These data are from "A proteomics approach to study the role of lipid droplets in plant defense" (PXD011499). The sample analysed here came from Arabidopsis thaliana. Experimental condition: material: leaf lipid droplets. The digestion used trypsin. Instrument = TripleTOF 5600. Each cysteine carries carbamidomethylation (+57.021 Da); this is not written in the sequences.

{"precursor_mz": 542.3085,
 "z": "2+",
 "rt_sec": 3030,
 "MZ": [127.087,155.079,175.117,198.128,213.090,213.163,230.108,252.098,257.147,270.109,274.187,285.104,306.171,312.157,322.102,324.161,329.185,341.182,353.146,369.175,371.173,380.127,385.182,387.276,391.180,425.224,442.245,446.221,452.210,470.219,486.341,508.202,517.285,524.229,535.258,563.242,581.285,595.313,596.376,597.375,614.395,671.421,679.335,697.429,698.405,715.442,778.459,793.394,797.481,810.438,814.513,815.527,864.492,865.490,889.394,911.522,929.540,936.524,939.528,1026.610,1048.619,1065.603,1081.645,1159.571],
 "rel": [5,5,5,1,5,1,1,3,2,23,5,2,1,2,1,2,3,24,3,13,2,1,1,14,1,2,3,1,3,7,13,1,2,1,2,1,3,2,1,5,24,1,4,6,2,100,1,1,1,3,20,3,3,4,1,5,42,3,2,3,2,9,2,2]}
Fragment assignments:
127.09 → a2
155.08 → b2
175.12 → y1
252.10 → b3-18
270.11 → b3
274.19 → y2
312.16 → internal PDV
341.18 → a4
369.18 → b4
387.28 → y3
452.21 → b5-18
470.22 → b5
486.34 → y4
597.38 → y5-17
614.40 → y5
679.34 → b7-18
697.43 → y6-18
715.44 → y6
793.39 → b8-17
797.48 → y7-17
810.44 → b8
814.51 → y7
911.52 → y8-18
929.54 → y8
1026.61 → y9
Possible identities:
1) GPDVTQVLVR | very strong
Modified residues: none
Monoisotopic mass: 1082.6084 Da
Share of listed intensity explained: 80%
Backbone bonds with an ion: 9 of 9
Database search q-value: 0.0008
Neutral mass: 1082.602 Da
Order not fixed by the main ion series: none